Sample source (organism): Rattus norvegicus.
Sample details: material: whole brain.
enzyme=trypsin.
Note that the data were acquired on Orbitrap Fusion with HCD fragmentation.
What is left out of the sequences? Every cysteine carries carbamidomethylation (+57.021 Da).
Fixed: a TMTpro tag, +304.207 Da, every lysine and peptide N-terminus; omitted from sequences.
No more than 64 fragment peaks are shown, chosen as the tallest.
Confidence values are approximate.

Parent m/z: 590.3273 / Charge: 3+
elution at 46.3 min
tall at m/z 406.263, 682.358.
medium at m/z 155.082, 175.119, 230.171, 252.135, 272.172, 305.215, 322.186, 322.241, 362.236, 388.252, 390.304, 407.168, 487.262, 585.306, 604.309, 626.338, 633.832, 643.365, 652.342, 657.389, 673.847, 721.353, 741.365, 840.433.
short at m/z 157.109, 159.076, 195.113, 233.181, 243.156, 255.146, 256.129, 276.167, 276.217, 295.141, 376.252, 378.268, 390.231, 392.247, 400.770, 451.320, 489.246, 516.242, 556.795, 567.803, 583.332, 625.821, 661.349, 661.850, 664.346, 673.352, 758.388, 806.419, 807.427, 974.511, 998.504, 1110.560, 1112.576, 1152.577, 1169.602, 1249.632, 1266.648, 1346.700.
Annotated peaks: 155.082 internal PG, 157.109 y1-18, 159.076 internal GT, 175.119 y1, 195.113 internal PP, 252.135 internal PPG, 255.146 y2-17, 256.129 internal PGT, 272.172 y2, 305.215 whole tag, 322.186 y5(2+), 378.268 a1, 406.263 b1, 556.795 y10(2+), 585.306 y11(2+), 626.338 y5-17, 633.832 y12(2+), 643.365 y5, 657.389 b4, 673.352 y13-18(2+), 673.847 y13-17(2+), 682.358 y13(2+), 741.365 y6-17, 758.388 y6, 840.433 y7-17, 998.504 y9-17, 1112.576 y10, 1152.577 y11-17, 1169.602 y11, 1249.632 y12-17, 1266.648 y12
Best hit: TPPGPGTVDSQRPR, 0.99
PTMs: only the fixed ones
Chemical formula: C69[13C]7H126N22[15N]2O24
Share of listed intensity explained: 69%
Bonds covered: 8 of 13
Protein match: Protein TANC1 (Tanc1, Q6F6B3)
Protein positions: 468-481
Measured neutral mass: 1767.960 Da